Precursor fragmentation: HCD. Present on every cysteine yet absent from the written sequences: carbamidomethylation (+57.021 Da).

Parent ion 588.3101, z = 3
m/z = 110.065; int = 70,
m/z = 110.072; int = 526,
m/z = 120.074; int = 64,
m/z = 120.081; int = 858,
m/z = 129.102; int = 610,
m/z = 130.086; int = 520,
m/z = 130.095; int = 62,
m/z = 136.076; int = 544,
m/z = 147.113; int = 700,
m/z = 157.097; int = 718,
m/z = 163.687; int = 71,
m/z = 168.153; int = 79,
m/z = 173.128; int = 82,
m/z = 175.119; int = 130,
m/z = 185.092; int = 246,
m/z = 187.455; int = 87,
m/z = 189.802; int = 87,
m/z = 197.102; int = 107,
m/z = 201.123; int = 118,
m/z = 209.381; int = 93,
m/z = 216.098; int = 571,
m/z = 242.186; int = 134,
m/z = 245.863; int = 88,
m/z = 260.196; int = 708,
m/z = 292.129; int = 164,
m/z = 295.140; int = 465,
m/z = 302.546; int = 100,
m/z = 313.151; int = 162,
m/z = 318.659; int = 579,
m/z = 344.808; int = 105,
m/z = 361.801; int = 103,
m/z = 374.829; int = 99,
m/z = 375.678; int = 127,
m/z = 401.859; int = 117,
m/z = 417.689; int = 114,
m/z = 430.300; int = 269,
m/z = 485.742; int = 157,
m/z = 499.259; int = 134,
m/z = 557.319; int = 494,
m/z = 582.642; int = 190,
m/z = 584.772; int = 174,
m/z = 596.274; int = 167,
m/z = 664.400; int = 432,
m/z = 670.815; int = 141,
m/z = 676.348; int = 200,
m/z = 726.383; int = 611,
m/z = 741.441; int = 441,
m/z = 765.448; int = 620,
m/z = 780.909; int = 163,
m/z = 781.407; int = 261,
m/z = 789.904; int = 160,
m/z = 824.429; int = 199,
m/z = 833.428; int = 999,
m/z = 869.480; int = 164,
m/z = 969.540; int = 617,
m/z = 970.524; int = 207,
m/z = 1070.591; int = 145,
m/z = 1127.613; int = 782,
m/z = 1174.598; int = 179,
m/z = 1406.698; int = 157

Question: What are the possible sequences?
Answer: PSQVSHGTGFTSFGLLK - high, 99%

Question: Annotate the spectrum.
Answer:
833.428 y16(2+)
120.081 imm(F)
1127.613 y11
157.097 a2
260.196 y2
147.113 y1
765.448 y7
969.540 y9
129.102 y1-H2O
318.659 b6(2+)
216.098 internal-SQ
110.072 imm(H)
130.086 y1-NH3
295.140 b3-H2O
664.400 y6
430.300 y4
781.407 y15-NH3(2+)
185.092 b2
676.348 y13(2+)
824.429 y16-H2O(2+)
582.642 precursor-NH3(3+)
584.772 b12-H2O(2+)
292.129 internal-SFG
780.909 y15-H2O(2+)
313.151 b3
789.904 y15(2+)
1070.591 y10
242.186 y2-H2O
499.259 b5
417.689 b9-NH3(2+)

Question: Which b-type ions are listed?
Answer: b2, b3, b5 and b6.

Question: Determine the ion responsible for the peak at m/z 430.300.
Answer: The peak at m/z 430.300 comes from y4, that is, the last 4 residues (GLLK), charge 1+.